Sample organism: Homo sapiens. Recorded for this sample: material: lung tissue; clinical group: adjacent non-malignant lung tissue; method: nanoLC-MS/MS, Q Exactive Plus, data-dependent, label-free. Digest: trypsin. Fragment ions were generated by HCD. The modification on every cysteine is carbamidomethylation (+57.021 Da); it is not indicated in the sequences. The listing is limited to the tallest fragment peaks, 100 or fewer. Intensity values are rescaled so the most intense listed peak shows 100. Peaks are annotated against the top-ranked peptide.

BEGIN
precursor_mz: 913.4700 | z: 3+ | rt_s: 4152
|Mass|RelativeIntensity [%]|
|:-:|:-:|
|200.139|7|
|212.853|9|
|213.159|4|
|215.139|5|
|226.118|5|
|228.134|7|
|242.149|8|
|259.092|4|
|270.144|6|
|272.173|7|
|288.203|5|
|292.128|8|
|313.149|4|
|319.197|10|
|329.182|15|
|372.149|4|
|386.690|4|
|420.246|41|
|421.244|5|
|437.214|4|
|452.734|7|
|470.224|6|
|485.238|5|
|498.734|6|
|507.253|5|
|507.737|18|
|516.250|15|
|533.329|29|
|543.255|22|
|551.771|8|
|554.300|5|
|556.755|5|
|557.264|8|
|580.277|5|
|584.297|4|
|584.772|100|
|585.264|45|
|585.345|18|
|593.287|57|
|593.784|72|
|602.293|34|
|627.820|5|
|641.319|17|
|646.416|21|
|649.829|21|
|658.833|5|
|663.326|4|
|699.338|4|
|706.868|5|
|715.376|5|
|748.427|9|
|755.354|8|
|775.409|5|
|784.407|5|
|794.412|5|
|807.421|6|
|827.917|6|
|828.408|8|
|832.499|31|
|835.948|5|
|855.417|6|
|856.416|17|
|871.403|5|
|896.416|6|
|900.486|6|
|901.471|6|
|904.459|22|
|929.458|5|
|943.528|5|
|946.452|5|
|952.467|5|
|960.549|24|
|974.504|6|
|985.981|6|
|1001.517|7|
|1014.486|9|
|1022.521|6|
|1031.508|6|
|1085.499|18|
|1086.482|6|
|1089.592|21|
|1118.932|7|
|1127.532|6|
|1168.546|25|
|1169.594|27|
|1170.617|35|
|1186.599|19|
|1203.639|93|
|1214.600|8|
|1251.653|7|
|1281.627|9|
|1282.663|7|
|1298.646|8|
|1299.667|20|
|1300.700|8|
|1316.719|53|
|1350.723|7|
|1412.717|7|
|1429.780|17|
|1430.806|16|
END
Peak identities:
319.197 → y3
420.246 → y4
533.329 → y5
646.416 → y6
832.499 → y7
960.549 → y8
1089.592 → y9
1203.639 → y10
1316.719 → y11
200.139 → y2-H2O
943.528 → y8-NH3
1186.599 → y10-NH3
226.118 → b2-CH4SO
313.149 → b3-CH4SO
329.182 → internal NLT
372.149 → internal NEQ
485.238 → internal INEQ
Matches:
* (carb)-M(ox)VSHHNLTTGATLINEQWLLTTAK: high
Monoisotopic mass: 2737.3857 Da | Precursor mass error: +0.9 ppm | Bond coverage: 9 of 23 | Measured neutral mass: 2737.388 Da | Order not fixed by the main ion series: M1-L13, T22-K24